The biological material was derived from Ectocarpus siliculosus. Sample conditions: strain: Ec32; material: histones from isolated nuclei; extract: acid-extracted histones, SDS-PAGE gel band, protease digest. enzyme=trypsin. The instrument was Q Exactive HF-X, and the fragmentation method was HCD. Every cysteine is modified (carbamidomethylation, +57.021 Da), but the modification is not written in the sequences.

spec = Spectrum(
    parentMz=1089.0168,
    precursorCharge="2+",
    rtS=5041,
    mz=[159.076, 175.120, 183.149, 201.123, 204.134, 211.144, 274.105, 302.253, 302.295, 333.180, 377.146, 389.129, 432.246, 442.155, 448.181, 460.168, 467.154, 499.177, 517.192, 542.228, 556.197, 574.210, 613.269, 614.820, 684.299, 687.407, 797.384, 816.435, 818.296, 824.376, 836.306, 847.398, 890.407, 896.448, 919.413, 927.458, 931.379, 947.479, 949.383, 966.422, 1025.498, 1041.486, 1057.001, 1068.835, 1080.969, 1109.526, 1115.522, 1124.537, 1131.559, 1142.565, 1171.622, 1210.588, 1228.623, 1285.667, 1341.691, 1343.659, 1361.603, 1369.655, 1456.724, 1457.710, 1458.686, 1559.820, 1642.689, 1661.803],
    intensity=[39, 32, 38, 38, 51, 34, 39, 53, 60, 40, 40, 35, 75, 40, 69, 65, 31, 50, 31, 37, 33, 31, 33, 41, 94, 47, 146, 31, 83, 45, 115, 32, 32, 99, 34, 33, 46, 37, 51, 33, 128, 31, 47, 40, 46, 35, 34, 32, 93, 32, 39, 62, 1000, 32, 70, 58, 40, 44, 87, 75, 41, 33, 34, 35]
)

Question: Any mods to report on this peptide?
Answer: None to report.

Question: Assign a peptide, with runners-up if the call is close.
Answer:
1. SADDAGGFDLPPSMEAAIVEGK (0.90)

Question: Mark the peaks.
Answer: 159.076 = b2, 183.149 = internal-LP-CO, 204.134 = y2, 211.144 = internal-LP, 274.105 = b3, 333.180 = y3, 377.146 = internal-GGFD, 389.129 = b4, 432.246 = y4, 442.155 = b5-H2O, 460.168 = b5, 499.177 = b6-H2O, 517.192 = b6, 542.228 = internal-PPSME, 556.197 = b7-H2O, 574.210 = b7, 613.269 = internal-PPSMEA, 614.820 = y12^2+, 687.407 = y7, 816.435 = y8, 818.296 = b9-H2O, 836.306 = b9, 931.379 = b10-H2O, 947.479 = y9, 949.383 = b10, 1131.559 = y11, 1228.623 = y12, 1341.691 = y13, 1456.724 = y14

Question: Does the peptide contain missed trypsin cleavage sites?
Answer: Zero missed sites.

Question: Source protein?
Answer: Condensation domain-containing protein (Esi_0008_0226, D7G762), residues 234 to 255; number of other genes with the same peptide: 1.